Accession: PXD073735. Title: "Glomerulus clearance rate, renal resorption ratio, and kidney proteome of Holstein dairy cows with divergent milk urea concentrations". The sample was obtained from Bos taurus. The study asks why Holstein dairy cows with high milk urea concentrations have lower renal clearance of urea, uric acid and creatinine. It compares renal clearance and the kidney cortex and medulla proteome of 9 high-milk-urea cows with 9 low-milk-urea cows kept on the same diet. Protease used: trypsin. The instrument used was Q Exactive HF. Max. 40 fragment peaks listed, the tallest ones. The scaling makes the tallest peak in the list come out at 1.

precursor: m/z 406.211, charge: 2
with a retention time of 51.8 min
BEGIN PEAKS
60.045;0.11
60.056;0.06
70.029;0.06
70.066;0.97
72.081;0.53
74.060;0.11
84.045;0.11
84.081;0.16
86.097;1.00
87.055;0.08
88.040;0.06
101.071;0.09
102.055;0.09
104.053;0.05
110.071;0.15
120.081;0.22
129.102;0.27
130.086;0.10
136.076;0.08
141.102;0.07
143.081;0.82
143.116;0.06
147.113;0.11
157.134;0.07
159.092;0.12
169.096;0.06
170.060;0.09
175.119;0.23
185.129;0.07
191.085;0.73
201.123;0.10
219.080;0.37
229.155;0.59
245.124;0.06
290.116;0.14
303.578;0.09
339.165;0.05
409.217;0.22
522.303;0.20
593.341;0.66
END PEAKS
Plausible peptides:
1. SMALFSR (confidence 95%)
Monoisotopic mass: 810.4058 Da; Backbone bonds with an ion: 4 of 6; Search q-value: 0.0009; Protein: Arylacetamide deacetylase (AADAC, Q0P5B7); Organism: Bos taurus
Peak identities: 60.045 = a1+, 86.097 = L/I immonium, 104.053 = M immonium, 120.081 = F immonium, 157.134 = int AL-CO, 175.119 = y1+, 185.129 = int AL, 191.085 = a2+, 219.080 = b2+, 245.124 = y2-NH3+, 290.116 = b3+, 409.217 = y3+, 522.303 = y4+, 593.341 = y5+